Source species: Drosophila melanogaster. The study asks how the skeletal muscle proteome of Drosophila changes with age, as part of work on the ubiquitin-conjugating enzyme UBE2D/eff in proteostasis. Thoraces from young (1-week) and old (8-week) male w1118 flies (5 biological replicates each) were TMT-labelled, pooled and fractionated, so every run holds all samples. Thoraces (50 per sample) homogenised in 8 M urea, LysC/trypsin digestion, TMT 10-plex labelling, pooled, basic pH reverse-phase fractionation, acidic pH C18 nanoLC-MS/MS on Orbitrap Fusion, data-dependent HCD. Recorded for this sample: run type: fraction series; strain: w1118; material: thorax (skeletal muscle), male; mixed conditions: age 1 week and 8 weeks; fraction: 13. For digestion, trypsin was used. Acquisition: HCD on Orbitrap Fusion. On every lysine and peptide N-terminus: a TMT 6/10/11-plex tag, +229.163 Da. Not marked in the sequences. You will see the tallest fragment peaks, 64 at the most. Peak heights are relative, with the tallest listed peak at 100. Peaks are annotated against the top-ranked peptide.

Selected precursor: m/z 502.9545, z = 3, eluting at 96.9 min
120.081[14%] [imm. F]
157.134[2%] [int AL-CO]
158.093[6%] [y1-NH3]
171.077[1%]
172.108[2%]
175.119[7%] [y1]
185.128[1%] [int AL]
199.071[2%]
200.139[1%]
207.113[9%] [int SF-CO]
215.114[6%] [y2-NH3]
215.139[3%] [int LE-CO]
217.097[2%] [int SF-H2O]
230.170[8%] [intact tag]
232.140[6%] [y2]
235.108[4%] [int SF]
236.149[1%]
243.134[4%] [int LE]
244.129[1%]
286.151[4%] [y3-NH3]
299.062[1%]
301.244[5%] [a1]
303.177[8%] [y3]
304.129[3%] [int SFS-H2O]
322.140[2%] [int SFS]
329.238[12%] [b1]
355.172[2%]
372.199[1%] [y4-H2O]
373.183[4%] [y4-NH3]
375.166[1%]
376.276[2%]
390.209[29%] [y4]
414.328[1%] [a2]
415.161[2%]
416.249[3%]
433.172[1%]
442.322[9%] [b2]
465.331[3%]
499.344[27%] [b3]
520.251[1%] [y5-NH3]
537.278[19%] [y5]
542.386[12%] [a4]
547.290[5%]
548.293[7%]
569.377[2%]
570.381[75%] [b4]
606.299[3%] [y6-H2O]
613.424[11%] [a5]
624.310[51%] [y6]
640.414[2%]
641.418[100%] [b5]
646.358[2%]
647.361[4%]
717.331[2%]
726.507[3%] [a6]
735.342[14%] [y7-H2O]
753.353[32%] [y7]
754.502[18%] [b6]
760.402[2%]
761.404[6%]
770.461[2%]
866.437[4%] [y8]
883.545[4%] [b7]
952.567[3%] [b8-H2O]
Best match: VLGAALESFSAGR
Assignment confidence: very strong, 99%
Mods: only the fixed ones
Calculated monoisotopic mass: 1505.8405 Da
Precursor error: +0.8 ppm
Explained intensity: 90%
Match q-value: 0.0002
Neutral mass: 1505.842 Da
Stretches of unproven order: none